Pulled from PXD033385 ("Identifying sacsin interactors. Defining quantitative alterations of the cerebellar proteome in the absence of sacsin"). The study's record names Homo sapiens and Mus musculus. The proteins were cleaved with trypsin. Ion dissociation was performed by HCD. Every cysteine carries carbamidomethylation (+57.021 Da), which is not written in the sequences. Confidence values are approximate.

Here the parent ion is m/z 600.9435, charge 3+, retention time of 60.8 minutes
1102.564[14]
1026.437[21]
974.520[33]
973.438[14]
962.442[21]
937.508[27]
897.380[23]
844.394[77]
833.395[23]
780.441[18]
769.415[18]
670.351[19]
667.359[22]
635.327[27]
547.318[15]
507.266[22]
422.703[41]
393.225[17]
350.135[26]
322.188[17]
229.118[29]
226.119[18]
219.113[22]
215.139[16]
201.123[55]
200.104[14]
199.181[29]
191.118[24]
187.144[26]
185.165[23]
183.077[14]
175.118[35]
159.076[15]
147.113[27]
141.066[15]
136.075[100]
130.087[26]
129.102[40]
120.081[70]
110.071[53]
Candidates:
1. ADYAQLLEDM(ox)QNAFR: 99%
Calculated monoisotopic mass: 1799.8148 Da | Precursor error: -3.4 ppm | Explained intensity: 35% | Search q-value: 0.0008 | Source protein: V-type proton ATPase catalytic subunit A (Atp6v1a, P50516) | Residues: 599-613 | Stretches of unproven order: A1-Y3, A4-L7, D9-M10
Annotated peaks: 120.081: imm F | 136.075: imm Y | 159.076: a2 | 175.118: y1 | 322.188: y2 | 350.135: b3 | 393.225: y3 | 507.266: y4 | 635.327: y5 | 833.395: y7-CH4SO | 897.380: y7 | 1026.437: y8